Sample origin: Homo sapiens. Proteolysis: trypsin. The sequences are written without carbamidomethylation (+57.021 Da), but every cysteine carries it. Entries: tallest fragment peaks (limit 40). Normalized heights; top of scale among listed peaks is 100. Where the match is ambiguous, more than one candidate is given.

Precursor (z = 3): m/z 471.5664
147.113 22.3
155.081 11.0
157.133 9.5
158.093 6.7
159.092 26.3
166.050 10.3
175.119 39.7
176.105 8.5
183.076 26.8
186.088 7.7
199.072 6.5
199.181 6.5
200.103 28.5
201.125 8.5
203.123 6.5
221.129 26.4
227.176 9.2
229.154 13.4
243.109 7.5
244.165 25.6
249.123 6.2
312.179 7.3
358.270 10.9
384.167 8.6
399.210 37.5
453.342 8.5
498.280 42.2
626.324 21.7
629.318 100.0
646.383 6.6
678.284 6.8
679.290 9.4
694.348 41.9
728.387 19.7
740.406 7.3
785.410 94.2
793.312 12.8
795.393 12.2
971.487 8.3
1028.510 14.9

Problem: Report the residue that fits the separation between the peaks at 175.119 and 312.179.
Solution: Subtraction gives 137.060, which matches the residue mass of histidine (H) (137.059).

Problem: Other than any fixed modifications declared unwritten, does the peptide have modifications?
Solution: Nope.

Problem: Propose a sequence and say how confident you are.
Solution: AQANGWGVMVSHR
Confidence in the match: 99%

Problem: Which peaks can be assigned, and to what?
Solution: y1 at 175.119; y2 at 312.179; y3 at 399.210; y4 at 498.280; y5 at 629.318; y6 at 728.387; y7 at 785.410; y8 at 971.487; y9 at 1028.510; b2 at 200.103; y1-NH3 at 158.093; b2-NH3 at 183.076; AN internal at 186.088; ANG internal at 243.109; immonium W at 159.092

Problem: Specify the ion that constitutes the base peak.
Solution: The peak at m/z 629.318 comes from y5, that is, the last 5 residues (MVSHR), charge 1+.